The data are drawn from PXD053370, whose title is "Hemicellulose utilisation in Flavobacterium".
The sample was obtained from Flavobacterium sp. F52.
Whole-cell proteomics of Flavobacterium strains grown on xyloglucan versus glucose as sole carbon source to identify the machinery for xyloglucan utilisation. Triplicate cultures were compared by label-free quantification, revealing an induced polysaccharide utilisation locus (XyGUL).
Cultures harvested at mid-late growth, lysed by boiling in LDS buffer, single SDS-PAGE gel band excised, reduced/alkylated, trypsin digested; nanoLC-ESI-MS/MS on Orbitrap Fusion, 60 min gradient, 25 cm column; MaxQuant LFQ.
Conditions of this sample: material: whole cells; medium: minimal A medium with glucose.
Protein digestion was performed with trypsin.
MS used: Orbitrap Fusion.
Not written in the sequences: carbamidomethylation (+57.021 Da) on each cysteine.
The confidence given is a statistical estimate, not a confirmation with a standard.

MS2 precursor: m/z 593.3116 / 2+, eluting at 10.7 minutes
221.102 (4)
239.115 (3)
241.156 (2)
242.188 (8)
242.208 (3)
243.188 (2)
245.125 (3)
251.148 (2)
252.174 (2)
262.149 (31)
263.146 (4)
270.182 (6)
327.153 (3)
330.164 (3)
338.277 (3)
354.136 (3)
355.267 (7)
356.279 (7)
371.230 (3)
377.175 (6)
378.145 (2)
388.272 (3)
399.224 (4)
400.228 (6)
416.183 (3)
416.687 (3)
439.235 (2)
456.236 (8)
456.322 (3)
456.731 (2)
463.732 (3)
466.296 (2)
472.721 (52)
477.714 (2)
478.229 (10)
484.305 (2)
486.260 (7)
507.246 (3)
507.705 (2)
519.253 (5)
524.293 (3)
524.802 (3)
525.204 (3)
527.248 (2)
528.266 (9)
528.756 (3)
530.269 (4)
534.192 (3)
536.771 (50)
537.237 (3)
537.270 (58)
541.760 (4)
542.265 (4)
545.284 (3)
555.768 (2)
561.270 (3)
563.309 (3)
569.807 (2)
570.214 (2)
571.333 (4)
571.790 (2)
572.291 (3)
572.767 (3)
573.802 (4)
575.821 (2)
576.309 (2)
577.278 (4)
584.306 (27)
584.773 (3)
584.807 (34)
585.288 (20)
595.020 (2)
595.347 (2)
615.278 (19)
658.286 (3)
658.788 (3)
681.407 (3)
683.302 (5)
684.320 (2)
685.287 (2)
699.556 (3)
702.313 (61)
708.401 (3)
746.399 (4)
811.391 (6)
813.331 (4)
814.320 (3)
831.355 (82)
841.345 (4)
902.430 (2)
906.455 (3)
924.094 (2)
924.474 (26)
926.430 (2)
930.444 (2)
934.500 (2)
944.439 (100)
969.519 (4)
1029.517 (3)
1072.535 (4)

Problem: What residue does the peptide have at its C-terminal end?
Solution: Arginine (R).

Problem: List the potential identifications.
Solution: IKIESHTDSR
P(correct): 99%

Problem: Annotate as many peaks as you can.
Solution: {"internal HT-18": 221.102, "internal HT": 239.115, "b(2)": 242.188, "y(2)-17": 245.125, "y(2)": 262.149, "internal IES": 330.164, "internal ESH": 354.136, "b(3)": 355.267, "internal KIE": 371.230, "y(3)": 377.175, "y(7)^2+": 416.183, "b(4)-18": 466.296, "y(8)^2+": 472.721, "y(4)": 478.229, "b(4)": 484.305, "y(9)-17^2+": 528.266, "y(9)^2+": 536.771, "y(9)^2+ iso1": 537.270, "prec-18^2+": 584.306, "prec-17^2+": 584.807, "y(5)": 615.278, "y(6)-17": 685.287, "y(6)": 702.313, "b(6)": 708.401, "y(7)-17": 814.320, "y(7)": 831.355, "b(8)-18": 906.455, "b(8)": 924.474, "y(8)-18": 926.430, "y(8)": 944.439, "y(9)": 1072.535}

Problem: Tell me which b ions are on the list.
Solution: b2, b3, b4, b6 and b8.

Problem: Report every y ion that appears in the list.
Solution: y2, y3, y4, y5, y6, y7, y8 and y9.

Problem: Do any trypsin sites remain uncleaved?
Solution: 1 (after K2).